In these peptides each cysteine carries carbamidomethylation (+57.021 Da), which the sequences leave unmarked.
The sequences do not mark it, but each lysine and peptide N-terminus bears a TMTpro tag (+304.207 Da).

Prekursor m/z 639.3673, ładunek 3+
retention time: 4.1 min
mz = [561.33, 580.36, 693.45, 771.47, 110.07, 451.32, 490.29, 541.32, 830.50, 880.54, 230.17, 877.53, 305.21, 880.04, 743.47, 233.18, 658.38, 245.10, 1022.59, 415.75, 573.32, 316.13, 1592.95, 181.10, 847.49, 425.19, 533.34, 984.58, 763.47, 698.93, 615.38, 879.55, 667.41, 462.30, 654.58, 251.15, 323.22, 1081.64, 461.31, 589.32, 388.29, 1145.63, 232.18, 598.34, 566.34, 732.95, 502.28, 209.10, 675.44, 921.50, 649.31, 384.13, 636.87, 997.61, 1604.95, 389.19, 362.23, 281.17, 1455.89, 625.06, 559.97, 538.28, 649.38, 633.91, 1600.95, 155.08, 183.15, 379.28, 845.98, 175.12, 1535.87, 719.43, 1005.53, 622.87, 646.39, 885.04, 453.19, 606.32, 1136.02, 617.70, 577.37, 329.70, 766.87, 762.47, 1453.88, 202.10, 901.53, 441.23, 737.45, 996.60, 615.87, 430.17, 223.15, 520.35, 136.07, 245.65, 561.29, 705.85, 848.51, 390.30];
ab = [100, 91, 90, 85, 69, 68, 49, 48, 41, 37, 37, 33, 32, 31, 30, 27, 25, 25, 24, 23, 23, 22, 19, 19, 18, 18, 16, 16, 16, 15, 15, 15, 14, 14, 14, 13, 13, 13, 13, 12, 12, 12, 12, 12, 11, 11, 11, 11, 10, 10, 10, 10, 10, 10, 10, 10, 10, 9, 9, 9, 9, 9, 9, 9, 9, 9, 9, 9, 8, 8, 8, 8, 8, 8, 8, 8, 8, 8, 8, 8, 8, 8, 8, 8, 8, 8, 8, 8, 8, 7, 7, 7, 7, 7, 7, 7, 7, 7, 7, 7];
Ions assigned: 451.32 is y1+, 580.36 is y2+, 693.45 is y3+, 830.50 is y4+, 415.75 is y4++, 901.53 is y5+, 1145.63 is y7+, 573.32 is y7++, 362.23 is b1+, 490.29 is b2+, 561.33 is b3+, 658.38 is b4+, 771.47 is b5+, 675.44 is y3-H2O+, 984.58 is y6-CH4SO+, 1081.64 is y7-CH4SO+, 541.32 is y7-CH4SO++, 1022.59 is b8-CH4SO+, 462.30 is a2+, 533.34 is a3+, 743.47 is a5+, 209.10 is internal AH, 223.15 is internal HI-CO, 245.10 is internal PM[Oxidation], 251.15 is internal HI, 316.13 is internal PM[Oxidation]A, 453.19 is internal PM[Oxidation]AH, 110.07 is imm. H, 305.21 is tag ion
Shortlist:
1. GQAPLPM[Oxidation]AHIEK | 99%
Bonds covered: 10 of 11
Neutral mass: 1915.080 Da

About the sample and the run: This one is from Homo sapiens. Conditions of this sample: run type: fraction series; material: spinal cord tissue; extract: high-pH reversed-phase peptide fraction; fraction: 05. The protease used was trypsin. Peptides were fragmented with HCD and the spectra were recorded on Orbitrap Astral.